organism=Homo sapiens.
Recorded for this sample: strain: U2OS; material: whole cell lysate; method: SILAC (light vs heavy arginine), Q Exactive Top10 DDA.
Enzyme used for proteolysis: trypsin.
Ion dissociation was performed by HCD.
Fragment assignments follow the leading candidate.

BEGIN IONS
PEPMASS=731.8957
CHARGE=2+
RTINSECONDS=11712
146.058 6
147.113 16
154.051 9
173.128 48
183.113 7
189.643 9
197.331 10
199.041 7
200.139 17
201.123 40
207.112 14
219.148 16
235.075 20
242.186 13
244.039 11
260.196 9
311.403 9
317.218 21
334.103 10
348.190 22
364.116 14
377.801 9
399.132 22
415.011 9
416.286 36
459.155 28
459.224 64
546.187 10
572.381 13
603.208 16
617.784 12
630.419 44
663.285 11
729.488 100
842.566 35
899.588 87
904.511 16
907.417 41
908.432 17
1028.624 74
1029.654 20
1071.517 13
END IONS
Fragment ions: 147.113 y1, 173.128 int(VT-28), 183.113 int(VT-18), 201.123 int(VT), 235.075 int(SM[+15.9949]), 242.186 y2-18, 260.196 y2, 317.218 y3, 334.103 int(M[+15.9949]EG), 364.116 int(SM[+15.9949]E), 416.286 y4, 546.187 b5-18, 603.208 b6-18, 630.419 y6, 729.488 y7, 842.566 y8, 899.588 y9, 1028.624 y10
Sequence: EASM[+15.9949]EGIVTIVGLK [0.99]
Modifications: oxidation on M4; Calculated mass: 1461.7749 Da; Backbone bonds with an ion: 9 of 13; Residues whose order the peaks leave open: E1-M4, T9-I10